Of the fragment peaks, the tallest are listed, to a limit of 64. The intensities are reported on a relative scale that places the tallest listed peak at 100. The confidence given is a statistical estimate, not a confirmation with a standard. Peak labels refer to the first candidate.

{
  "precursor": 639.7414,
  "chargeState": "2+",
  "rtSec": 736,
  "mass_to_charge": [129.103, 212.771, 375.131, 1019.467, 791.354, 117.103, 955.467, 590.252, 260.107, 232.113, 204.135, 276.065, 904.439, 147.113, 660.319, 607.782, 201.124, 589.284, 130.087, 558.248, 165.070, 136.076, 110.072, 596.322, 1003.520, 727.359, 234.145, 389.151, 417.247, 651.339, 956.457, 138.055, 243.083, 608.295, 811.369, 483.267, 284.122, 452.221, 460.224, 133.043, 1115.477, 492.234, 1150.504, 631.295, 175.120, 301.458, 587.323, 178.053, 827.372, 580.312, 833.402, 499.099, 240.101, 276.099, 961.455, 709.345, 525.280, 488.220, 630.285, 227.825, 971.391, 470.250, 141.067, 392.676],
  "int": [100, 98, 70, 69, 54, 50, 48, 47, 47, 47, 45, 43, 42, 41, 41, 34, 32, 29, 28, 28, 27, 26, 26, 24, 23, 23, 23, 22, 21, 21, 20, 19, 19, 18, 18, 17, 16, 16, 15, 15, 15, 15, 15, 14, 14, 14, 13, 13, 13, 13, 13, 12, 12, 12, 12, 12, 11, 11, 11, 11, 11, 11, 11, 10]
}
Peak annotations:
y1	147.113
y2	204.135
y4	417.247
y5	580.312
y6	651.339
y7	811.369
y1-H2O	129.103
y1-NH3	130.087
imm C(cam)	133.043
imm Y	136.076
Best match: M[+15.9949]C[+57.0215]C[+57.0215]C[+57.0215]AYNVGK
Confidence: highly likely, 90%
PTMs: oxidation on M1, carbamidomethylation on C2, carbamidomethylation on C3 and carbamidomethylation on C4 | Theoretical neutral mass: 1277.4661 Da | Mass error: +1.7 ppm | Stretches of unproven order: M1-C3, N7-V8
Probable co-eluting peptide: VC[+57.0215]DLMAHM[+15.9949]ASK [z=2] - y2 234.145, b2 260.107, b3 375.131, y4 452.221, b4 488.220, y6 660.319, y7 791.354, y8 904.439, y9 1019.467

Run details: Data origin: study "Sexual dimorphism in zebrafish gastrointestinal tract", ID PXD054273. Taxon: Danio rerio. Enzyme used for proteolysis: trypsin. Instrument: Q Exactive HF, HCD.